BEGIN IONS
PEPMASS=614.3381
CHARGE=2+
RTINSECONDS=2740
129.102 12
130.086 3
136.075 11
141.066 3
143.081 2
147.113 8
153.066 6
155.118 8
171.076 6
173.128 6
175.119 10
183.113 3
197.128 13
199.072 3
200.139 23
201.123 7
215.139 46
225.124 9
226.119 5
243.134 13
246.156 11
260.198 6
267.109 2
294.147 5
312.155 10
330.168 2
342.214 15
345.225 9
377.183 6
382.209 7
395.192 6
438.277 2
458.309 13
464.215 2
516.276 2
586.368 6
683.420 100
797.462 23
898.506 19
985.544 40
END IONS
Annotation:
175.119 → y1 +R
246.156 → y2 +A
345.225 → y3 +V
458.309 → y4 +L
586.368 → y5 +Q
683.420 → y6 +P
342.214 → y6²⁺
797.462 → y7 +N
898.506 → y8 +T
985.544 → y9 +S
243.134 → b2 +EL
330.168 → b3 +S
225.124 → b2-H2O
312.155 → b3-H2O
215.139 → a2
173.128 → internal-LS-CO
183.113 → internal-LS-H2O
201.123 → internal-LS
226.119 → internal-PQ
Top candidate: ELSTNPQLVAR
Estimated probability: 0.99
Modifications: none; Calculated mass: 1226.6619 Da; Error: -0.2 ppm; Share of listed intensity explained: 72%; Backbone bonds with an ion: 9 of 10; Protein match: MI domain-containing protein (LOC101265205, A0A3Q7J3U5); Position in protein: 403-413; Organism: Solanum lycopersicum

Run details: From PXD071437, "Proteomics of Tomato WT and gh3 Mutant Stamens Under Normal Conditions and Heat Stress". Sample from Solanum lycopersicum. Proteomes of tomato Micro-Tom wild type and gh3 mutant stamens are compared. Stamens from 10 mm buds were sampled under normal conditions and after 5 days of heat stress. The design tests genotype and heat effects. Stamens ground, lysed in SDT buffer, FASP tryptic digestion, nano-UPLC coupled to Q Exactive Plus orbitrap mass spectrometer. Experimental condition: strain: Micro-Tom; material: stamens from 10 mm floral buds. Digestion: trypsin.